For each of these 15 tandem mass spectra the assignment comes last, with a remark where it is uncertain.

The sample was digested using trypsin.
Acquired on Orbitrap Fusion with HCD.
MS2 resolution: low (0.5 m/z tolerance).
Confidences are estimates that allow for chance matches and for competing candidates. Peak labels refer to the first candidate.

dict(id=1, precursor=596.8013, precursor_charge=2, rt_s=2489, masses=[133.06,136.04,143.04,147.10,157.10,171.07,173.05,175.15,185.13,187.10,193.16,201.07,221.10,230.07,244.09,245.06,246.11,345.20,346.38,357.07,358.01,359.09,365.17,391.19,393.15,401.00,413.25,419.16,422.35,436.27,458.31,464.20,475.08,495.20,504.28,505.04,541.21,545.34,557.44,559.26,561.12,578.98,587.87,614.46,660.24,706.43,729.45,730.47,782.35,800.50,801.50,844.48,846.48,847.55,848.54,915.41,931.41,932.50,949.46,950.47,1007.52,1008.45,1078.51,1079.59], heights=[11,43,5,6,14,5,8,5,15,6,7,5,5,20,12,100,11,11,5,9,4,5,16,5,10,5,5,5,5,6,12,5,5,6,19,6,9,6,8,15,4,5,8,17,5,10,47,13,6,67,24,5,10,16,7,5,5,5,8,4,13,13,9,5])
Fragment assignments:
175.15  y1 +R
345.20  y3 +VA
458.31  y4 +I
557.44  y5 +V
614.46  y6 +G
729.45  y7 +N[Deamidated]
800.50  y8 +A
173.05  b2 +DG
230.07  b3 +G
393.15  b4 +Y
464.20  b5 +A
157.10  y1-H2O
561.12  b6-H2O
365.17  a4
436.27  a5
587.87  p-H2O++
136.04  imm. Y
730.47  y7 iso1
801.50  y8 iso1
Peptide: DGGYAN[Deamidated]GVIVAR - 99%
Modifications: deamidation on N6
Theoretical neutral mass: 1191.5884 Da
Backbone bonds with an ion: 9 of 11
Observed mass: 1191.588 Da

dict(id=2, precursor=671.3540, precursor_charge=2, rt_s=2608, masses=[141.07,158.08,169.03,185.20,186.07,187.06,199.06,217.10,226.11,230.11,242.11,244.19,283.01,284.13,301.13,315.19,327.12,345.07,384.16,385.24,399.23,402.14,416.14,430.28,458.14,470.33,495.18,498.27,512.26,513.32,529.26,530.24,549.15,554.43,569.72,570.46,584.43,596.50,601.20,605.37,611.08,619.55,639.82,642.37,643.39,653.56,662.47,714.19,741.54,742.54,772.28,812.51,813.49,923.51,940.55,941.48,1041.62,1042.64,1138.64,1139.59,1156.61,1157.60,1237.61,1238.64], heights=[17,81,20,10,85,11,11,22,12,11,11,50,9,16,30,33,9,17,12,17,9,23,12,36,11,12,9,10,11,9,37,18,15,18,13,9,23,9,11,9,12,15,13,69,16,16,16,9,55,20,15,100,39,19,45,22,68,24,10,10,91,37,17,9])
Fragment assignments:
244.19  y2 +PK
315.19  y3 +A
430.28  y4 +N[Deamidated]
529.26  y5 +V
642.37  y6 +L
741.54  y7 +V
812.51  y8 +A
940.55  y9 +Q
1041.62  y10 +T
1156.61  y11 +D
186.07  b2 +NA
301.13  b3 +D
402.14  b4 +T
530.24  b5 +Q
601.20  b6 +A
226.11  y2-H2O
923.51  y9-NH3
1138.64  y11-H2O
169.03  b2-NH3
284.13  b3-NH3
384.16  b4-H2O
385.24  b4-NH3
158.08  a2
512.26  b5-H2O or y5-NH3
662.47  p-H2O++
643.39  y6 iso1
742.54  y7 iso1
941.48  y9 iso1
1042.64  y10 iso1
1157.60  y11 iso1
Peptide: NADTQAVLVN[Deamidated]APK - 99%
Modifications: deamidation on N10
Theoretical neutral mass: 1340.6936 Da
Backbone bonds with an ion: 10 of 12
Observed mass: 1340.693 Da

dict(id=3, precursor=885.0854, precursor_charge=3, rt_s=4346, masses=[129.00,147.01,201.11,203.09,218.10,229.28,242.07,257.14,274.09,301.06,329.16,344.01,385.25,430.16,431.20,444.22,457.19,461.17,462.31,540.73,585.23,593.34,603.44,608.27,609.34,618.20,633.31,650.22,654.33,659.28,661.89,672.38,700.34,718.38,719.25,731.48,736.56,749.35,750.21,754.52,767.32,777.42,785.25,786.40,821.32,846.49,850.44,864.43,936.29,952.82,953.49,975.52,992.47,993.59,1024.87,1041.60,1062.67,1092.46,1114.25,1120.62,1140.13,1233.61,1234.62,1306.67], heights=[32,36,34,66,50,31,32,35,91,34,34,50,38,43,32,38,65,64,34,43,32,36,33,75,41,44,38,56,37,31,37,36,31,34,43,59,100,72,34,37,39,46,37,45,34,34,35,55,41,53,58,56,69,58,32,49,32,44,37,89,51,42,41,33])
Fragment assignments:
147.01  y1 +K
218.10  y2 +A
461.17  y4 +DQ
608.27  y5 +F
864.43  y7 +QQ
992.47  y8 +Q
1120.62  y9 +Q
1233.61  y10 +L
952.82  y16++
203.09  b2 +AM
274.09  b3 +A
650.22  b7
749.35  b8 +V
1092.46  b11 +PMD
603.44  b12++ +L
767.32  b15++ +SQL
750.21  b8 iso1
1234.62  y10 iso1
Peptide: AMAFGGDVPMDLSQLQQQQFDQAK - 99%
Modifications: none
Theoretical neutral mass: 2652.2312 Da
Backbone bonds with an ion: 14 of 23
Observed mass: 2652.234 Da

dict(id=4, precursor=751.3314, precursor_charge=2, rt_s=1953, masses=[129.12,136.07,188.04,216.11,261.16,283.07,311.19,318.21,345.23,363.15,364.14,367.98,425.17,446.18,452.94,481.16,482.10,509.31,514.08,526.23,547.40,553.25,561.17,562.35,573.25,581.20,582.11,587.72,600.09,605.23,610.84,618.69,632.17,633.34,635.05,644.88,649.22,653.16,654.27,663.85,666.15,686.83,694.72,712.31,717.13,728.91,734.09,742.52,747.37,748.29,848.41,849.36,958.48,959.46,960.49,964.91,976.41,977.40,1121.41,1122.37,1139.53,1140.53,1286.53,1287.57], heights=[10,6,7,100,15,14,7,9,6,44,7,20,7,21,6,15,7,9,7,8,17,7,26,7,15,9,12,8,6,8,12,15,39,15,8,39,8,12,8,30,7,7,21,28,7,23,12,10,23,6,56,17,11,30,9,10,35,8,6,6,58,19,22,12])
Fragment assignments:
261.16  y2 +NK
446.18  y4 +GQ
561.17  y5 +N[Deamidated]
632.17  y6 +A
747.37  y7 +D
848.41  y8 +T
425.17  y8++
976.41  y9 +Q
1139.53  y10 +Y
1286.53  y11 +F
216.11  b2 +TN
363.15  b3 +F
526.23  b4 +Y
654.27  b5 +Q
129.12  y1-H2O
958.48  y9-H2O
959.46  y9-NH3
1121.41  y10-H2O
1122.37  y10-NH3
345.23  b3-H2O
509.31  b4-NH3
188.04  a2
742.52  p-H2O++
136.07  imm. Y
364.14  b3 iso1
562.35  y5 iso1
633.34  y6 iso1
748.29  y7 iso1
849.36  y8 iso1
960.49  y9-NH3 iso1
977.40  y9 iso1
1140.53  y10 iso1
1287.57  y11 iso1
Peptide: TNFYQTDAN[Deamidated]GQNK - 99%
Modifications: deamidation on N9
Theoretical neutral mass: 1500.6481 Da
Backbone bonds with an ion: 9 of 12
Observed mass: 1500.648 Da

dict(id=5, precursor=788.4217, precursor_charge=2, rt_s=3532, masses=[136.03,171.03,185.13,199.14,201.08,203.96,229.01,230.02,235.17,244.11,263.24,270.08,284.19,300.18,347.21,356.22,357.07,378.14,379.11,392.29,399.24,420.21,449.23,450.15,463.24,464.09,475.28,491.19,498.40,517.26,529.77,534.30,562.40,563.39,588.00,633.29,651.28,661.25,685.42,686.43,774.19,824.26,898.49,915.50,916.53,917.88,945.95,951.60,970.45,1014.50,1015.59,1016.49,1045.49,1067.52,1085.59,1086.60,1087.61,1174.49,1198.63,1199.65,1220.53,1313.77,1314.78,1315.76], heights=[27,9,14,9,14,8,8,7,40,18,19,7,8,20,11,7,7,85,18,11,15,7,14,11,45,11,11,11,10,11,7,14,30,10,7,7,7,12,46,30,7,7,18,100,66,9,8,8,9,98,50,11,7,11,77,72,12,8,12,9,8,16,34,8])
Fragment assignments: none made
Peptide: no reliable match
Observed mass: 1574.829 Da

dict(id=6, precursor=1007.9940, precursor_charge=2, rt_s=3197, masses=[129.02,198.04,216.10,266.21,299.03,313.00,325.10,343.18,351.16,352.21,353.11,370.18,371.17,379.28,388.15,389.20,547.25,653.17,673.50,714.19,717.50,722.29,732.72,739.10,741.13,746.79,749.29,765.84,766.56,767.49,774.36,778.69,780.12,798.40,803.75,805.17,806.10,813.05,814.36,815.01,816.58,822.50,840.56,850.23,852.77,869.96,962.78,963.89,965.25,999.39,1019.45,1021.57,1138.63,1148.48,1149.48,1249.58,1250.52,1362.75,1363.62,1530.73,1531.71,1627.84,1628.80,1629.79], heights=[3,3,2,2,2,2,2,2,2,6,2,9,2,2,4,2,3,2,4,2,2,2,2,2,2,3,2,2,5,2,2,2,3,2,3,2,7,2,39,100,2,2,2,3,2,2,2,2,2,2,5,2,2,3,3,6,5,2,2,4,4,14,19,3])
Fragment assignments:
547.25  y5
774.36  y7 +NL
1019.45  y10 +GTS
1148.48  y11 +E
1249.58  y12 +T
1530.73  y15 +PAL
765.84  y15++
1627.84  y16 +P
814.36  y16++
216.10  b3 +GSA
388.15  b5 +TA
198.04  b3-H2O
299.03  b4-H2O
370.18  b5-H2O
1250.52  y12 iso1
1531.71  y15 iso1
Peptide: GSATAPPALTEGTSNLGPMSR - 99%
Modifications: none
Theoretical neutral mass: 2013.9790 Da
Backbone bonds with an ion: 8 of 20
Observed mass: 2013.973 Da

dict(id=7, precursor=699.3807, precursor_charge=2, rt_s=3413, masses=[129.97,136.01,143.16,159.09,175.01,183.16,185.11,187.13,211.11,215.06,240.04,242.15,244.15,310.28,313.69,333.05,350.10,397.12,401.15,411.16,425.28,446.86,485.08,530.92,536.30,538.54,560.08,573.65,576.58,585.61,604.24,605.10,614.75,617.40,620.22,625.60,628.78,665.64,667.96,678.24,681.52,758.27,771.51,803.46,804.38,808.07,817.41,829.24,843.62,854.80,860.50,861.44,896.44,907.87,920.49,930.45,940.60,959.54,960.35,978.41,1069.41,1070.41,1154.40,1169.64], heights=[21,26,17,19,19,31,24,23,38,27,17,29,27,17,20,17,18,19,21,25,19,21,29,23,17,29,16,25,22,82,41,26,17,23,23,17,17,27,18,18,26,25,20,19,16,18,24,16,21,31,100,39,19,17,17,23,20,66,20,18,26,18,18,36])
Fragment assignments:
175.01  y1 +R
604.24  y5
803.46  y7 +AQ
860.50  y8 +G
959.54  y9 +V
1169.64  y11 +PL
585.61  y11++
211.11  b2-H2O
861.44  y8 iso1
960.35  y9 iso1
Peptide: IDPLVGAQPFQGR - 99%
Modifications: none
Theoretical neutral mass: 1396.7463 Da
Backbone bonds with an ion: 6 of 12
Observed mass: 1396.747 Da

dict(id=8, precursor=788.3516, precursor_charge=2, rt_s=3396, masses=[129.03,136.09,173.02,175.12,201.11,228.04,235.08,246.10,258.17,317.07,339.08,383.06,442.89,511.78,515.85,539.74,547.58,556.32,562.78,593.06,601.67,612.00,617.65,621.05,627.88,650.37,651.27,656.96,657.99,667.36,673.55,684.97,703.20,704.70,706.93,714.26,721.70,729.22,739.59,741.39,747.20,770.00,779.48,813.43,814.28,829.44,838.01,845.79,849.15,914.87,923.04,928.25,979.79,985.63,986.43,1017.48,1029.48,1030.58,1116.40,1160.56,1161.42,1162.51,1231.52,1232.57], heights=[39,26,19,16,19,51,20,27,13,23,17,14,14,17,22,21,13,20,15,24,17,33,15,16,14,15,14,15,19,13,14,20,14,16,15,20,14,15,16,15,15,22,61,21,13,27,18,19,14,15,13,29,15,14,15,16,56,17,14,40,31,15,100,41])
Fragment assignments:
175.12  y1 +R
593.06  y4 +C[Propionamide]ML
650.37  y5 +G
813.43  y6 +Y
928.25  y7 +D
1029.48  y8 +T
1160.56  y9 +M
1231.52  y10 +A
246.10  b3 +STG
228.04  b3-H2O
779.48  p-H2O++
136.09  imm. Y
814.28  y6 iso1
1030.58  y8 iso1
1161.42  y9 iso1
1232.57  y10 iso1
Peptide: STGVAMTDYGC[Propionamide]MLR - 70%
Observed mass: 1574.689 Da

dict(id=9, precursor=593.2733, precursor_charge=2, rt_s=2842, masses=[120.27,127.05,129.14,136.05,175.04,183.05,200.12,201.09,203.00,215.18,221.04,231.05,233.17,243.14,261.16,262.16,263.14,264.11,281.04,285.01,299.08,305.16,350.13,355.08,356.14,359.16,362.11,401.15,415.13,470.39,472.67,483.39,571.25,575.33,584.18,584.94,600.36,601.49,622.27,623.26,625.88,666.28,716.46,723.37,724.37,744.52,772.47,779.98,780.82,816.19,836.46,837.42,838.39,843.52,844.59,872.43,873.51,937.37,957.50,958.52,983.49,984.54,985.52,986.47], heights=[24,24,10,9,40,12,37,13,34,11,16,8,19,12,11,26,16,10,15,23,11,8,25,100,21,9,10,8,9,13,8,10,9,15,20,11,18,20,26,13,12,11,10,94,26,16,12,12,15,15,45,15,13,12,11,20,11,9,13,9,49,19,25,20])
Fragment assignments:
262.16  y2 +SR
622.27  y5 +C[Propionamide]AD
723.37  y6 +T
836.46  y7 +I
983.49  y8 +F
203.00  b2 +AM
350.13  b3 +F
359.16  y3-H2O
175.04  y1 or a2
584.18  p-H2O++
623.26  y5 iso1
724.37  y6 iso1
837.42  y7 iso1
984.54  y8 iso1
Peptide: AMFITC[Propionamide]ADSR - 70%
Observed mass: 1184.532 Da

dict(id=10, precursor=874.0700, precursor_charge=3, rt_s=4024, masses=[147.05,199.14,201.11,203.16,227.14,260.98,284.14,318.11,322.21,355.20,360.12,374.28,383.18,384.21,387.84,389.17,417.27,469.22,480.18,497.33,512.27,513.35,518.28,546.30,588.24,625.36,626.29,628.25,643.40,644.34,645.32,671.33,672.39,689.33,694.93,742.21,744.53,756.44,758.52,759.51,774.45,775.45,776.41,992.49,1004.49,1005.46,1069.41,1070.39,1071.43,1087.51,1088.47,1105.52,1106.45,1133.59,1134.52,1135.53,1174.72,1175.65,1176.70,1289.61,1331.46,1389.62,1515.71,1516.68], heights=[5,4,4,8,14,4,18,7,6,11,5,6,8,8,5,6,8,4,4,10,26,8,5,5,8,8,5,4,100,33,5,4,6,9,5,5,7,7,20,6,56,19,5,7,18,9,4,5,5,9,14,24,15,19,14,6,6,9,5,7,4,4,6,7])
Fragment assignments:
147.05  y1 +K
374.28  y3 +NI
546.30  y5 +GD
643.40  y6 +P
322.21  y6++
774.45  y7 +M
387.84  y7++
1004.49  y9 +MV
1133.59  y10 +E
1289.61  y12 +GV
1515.71  y14 +PE
758.52  y14++
203.16  b2 +TT
318.11  b3 +D
417.27  b4 +V
518.28  b5 +T
689.33  b7 +GN
992.49  b9 +C[Propionamide]E
1105.52  b10 +L
694.93  b13++ +PEG
744.53  b14++ +V
625.36  y6-H2O
756.44  y7-H2O
671.33  b7-H2O
672.39  b7-NH3
1087.51  b10-H2O
1088.47  b10-NH3
644.34  y6 iso1
775.45  y7 iso1
1005.46  y9 iso1
1106.45  b10 iso1
1134.52  y10 iso1
Peptide: TTDVTGNC[Propionamide]ELPEGVEMVMPGDNIK - 70%
Observed mass: 2619.188 Da

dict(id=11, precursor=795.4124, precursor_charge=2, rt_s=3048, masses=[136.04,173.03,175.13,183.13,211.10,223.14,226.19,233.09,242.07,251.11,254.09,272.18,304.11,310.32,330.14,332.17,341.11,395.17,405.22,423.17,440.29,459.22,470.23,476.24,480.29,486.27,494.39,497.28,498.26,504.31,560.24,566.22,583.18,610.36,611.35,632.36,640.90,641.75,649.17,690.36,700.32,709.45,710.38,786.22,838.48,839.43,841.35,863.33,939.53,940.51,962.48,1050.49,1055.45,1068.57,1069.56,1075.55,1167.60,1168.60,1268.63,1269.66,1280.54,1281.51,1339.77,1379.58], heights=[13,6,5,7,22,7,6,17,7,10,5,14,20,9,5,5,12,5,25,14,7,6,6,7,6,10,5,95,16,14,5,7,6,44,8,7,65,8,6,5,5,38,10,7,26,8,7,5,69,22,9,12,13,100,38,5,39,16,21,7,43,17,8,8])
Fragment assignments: none made
Peptide: unassigned
Observed mass: 1588.810 Da

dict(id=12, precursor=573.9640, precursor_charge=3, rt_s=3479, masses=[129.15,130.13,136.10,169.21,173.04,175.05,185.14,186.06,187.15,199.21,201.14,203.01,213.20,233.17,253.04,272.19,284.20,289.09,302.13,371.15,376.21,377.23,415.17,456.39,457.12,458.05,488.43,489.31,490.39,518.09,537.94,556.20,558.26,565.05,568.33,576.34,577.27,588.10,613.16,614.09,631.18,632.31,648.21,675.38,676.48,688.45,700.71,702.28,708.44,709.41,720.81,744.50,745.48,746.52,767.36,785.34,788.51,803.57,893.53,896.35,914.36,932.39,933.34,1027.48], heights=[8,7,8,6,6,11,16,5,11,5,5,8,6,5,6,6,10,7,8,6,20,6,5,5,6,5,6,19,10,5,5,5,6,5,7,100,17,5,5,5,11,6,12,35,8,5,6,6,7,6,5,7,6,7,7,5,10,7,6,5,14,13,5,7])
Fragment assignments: none made
Peptide: unknown
Observed mass: 1718.870 Da

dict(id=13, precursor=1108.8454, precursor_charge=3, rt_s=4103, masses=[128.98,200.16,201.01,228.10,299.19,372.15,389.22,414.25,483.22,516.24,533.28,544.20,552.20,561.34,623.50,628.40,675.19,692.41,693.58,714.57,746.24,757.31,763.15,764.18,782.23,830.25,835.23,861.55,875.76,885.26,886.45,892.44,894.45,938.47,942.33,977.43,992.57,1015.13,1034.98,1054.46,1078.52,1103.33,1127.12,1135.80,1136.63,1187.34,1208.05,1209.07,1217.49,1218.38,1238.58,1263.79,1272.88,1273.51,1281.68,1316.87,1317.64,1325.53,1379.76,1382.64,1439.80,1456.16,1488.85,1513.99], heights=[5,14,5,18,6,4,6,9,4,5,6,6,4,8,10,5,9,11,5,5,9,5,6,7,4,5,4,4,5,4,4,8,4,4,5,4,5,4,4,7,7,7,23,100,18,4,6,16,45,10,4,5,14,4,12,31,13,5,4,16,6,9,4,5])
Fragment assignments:
389.22  y3 +NQK
552.20  y4 +Y
623.50  y5 +A
892.44  y8 +GPD
1078.52  y10 +SV
1488.85  y14
894.45  y17++ +EVA
1135.80  y22++
1281.68  y24++ +QY
1316.87  y25++ +A
1382.64  y26++ +M
1456.16  y27++ +F
1513.99  y28++ +D
228.10  b2 +NL
299.19  b3 +A
414.25  b4 +D
561.34  b5 +F
692.41  b6 +M
1054.46  b9 +AQY
372.15  y3-NH3
992.57  y19-H2O++
1127.12  y22-H2O++
1272.88  y24-H2O++
544.20  b5-NH3
938.47  b18-H2O++
200.16  a2
533.28  a5
1217.49  y23++ or b23++
693.58  b6 iso1
Peptide: NLADFMAQYPATN[Deamidated]VEVAGHTDSVGPDAYNQK - 90%
Modifications: deamidation on N13
Theoretical neutral mass: 3323.5041 Da
Backbone bonds with an ion: 14 of 30
Observed mass: 3323.514 Da

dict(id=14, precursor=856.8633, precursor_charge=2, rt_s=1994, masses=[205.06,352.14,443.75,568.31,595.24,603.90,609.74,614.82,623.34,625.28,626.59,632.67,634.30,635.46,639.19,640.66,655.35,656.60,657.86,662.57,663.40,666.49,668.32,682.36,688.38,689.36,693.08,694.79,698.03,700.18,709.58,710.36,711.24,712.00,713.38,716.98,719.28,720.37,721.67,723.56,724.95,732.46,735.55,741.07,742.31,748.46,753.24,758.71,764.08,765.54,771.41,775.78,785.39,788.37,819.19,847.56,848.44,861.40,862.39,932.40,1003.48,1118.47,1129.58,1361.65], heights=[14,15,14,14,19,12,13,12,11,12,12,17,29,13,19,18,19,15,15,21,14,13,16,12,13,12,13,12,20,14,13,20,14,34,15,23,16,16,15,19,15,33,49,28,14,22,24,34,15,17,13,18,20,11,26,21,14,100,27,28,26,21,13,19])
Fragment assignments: none made
Peptide: unknown
Observed mass: 1711.712 Da

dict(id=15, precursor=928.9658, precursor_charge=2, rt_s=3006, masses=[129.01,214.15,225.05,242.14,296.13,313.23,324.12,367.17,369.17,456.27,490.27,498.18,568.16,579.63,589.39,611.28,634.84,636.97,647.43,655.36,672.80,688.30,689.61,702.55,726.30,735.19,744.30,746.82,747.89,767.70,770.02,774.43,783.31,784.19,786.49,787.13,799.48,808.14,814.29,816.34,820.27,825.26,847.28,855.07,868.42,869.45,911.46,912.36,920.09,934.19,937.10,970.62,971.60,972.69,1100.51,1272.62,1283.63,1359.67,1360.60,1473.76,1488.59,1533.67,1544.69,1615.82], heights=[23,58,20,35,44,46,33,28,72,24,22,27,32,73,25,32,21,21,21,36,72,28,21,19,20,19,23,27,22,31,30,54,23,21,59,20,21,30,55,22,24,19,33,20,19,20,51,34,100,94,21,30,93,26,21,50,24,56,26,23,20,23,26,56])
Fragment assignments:
490.27  y4
589.39  y5 +V
688.30  y6 +V
971.60  y9 +PSV
1100.51  y10 +E
1272.62  y12 +GD
636.97  y12++
1359.67  y13 +S
1473.76  y14 +N
1544.69  y15 +A
1615.82  y16 +A
242.14  b2 +QI
313.23  b3 +A
498.18  b5 +AN
799.48  y16-H2O++
225.05  b2-NH3
296.13  b3-NH3
367.17  b4-NH3
868.42  b9-H2O
869.45  b9-NH3
214.15  a2
920.09  p-H2O++
972.69  y9 iso1
1360.60  y13 iso1
Peptide: QIAANSGDEPSVVVN[Deamidated]EVK - 95%
Modifications: deamidation on N15
Theoretical neutral mass: 1855.9163 Da
Backbone bonds with an ion: 10 of 17
Observed mass: 1855.917 Da